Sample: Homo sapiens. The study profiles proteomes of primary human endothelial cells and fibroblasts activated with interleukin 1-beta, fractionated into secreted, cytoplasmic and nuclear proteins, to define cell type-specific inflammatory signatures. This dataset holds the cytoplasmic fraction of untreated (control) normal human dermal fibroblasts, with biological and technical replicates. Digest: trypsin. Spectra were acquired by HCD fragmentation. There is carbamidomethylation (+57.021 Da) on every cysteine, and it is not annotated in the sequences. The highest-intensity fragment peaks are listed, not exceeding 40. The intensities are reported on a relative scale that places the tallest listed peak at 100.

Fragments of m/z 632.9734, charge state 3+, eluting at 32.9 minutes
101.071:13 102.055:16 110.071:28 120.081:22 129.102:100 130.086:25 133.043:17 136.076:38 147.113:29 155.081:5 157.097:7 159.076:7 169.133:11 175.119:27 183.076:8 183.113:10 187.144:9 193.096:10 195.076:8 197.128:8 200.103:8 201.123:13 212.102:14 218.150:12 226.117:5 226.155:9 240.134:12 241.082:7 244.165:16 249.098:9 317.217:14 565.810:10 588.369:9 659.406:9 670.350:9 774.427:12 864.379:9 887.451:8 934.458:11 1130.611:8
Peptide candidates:
#1 TKM[Oxidation]QTEEVCDASAIVAK | 99%
Mods: oxidation on M3; Explained intensity: 48%; Backbone bonds with an ion: 8 of 16; Protein: DENN domain-containing protein 4C (DENND4C, Q5VZ89); Organism: Homo sapiens; Observed mass: 1895.898 Da; Order not fixed by the main ion series: T1-E7, S12-I14
Ions assigned: y1-H2O (129.102), y1 (147.113), y1-NH3 (130.086), imm(C(cam)) (133.043), imm(E) (102.055), y3 (317.217), imm(Q) (101.071), y2-NH3 (201.123), y8 (774.427), y2 (218.150), y9 (934.458), y7 (659.406), b7 (864.379), y6 (588.369)